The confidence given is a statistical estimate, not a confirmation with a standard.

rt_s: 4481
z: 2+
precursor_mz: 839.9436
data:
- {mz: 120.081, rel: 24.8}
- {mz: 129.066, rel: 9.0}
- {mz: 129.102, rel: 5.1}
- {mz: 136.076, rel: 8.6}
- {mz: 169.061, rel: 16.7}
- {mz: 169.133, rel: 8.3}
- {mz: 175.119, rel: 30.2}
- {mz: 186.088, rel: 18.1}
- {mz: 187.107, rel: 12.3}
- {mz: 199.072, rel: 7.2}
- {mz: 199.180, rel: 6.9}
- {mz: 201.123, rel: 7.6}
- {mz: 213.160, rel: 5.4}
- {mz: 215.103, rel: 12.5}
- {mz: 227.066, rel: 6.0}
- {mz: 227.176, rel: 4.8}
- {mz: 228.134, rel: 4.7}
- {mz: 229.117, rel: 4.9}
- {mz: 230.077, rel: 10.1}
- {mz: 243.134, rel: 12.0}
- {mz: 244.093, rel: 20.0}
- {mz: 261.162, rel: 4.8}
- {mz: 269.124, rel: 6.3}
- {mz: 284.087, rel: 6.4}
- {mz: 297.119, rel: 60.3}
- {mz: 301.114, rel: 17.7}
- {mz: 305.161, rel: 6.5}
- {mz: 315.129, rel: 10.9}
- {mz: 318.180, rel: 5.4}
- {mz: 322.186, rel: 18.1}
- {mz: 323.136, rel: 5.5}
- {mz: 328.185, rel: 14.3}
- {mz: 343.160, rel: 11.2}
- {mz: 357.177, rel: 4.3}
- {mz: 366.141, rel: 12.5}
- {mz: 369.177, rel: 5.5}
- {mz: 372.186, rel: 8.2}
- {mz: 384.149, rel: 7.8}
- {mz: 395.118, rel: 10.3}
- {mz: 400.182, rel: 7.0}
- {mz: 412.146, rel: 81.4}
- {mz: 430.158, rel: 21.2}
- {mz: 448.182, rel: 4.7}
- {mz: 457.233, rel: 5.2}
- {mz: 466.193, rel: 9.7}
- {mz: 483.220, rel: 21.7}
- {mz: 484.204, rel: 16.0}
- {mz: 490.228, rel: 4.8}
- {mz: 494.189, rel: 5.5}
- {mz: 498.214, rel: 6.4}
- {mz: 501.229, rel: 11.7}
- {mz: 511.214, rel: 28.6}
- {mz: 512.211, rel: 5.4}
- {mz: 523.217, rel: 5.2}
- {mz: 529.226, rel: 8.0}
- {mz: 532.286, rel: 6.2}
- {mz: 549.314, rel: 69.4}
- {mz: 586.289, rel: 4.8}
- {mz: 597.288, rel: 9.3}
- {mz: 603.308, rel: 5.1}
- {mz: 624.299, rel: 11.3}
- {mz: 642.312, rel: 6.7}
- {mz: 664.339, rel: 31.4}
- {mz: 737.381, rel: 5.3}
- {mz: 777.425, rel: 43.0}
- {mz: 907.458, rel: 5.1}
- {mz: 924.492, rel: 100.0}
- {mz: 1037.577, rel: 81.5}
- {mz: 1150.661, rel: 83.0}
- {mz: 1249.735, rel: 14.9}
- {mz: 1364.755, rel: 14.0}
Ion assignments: 175.119 y1+ +R | 322.186 y2+ +F | 549.314 y4+ +NI | 664.339 y5+ +D | 777.425 y6+ +I | 924.492 y7+ +F | 1037.577 y8+ +L | 1150.661 y9+ +L | 1249.735 y10+ +V | 1364.755 y11+ +D | 315.129 b3+ +EGQ | 430.158 b4+ +D | 529.226 b5+ +V | 642.312 b6+ +L | 305.161 y2-NH3+ | 532.286 y4-NH3+ | 907.458 y7-NH3+ | 169.061 b2-H2O+ | 297.119 b3-H2O+ | 412.146 b4-H2O+ | 511.214 b5-H2O+ | 624.299 b6-H2O+ | 737.381 b7-H2O+ | 501.229 a5+ | 186.088 internal-GQ | 187.107 internal-DV-CO | 199.180 internal-LL-CO | 201.123 internal-ID-CO | 213.160 internal-VL | 215.103 internal-DV | 227.176 internal-LL | 228.134 internal-NI | 229.117 internal-ID | 230.077 internal-DN | 244.093 internal-QD | 261.162 internal-LF | 301.114 internal-GQD | 328.185 internal-DVL | 343.160 internal-QDV | 400.182 internal-GQDV | 490.228 internal-FIDN | 120.081 Imm-F
Best hit: EGQDVLLFIDNIFR [high]
Modifications: none | Chemical formula: C77H119N19O23 | Error: +0.0 ppm | Bonds covered: 10 of 13 | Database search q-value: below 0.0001 | Source protein: ATP synthase F(1) complex catalytic subunit beta, mitochondrial (Atp5f1b, P56480) | Observed mass: 1677.873 Da

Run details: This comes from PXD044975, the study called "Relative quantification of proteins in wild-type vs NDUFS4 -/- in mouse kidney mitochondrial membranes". The specimen is from Mus musculus. Recorded for this sample: material: kidney mitochondrial membranes; genotype: Ndufs4 knockout (-/-); health: Leigh syndrome model; time: age 4-5 weeks. Proteolysis was carried out with trypsin. Precursors were fragmented using HCD; instrument: Q Exactive HF.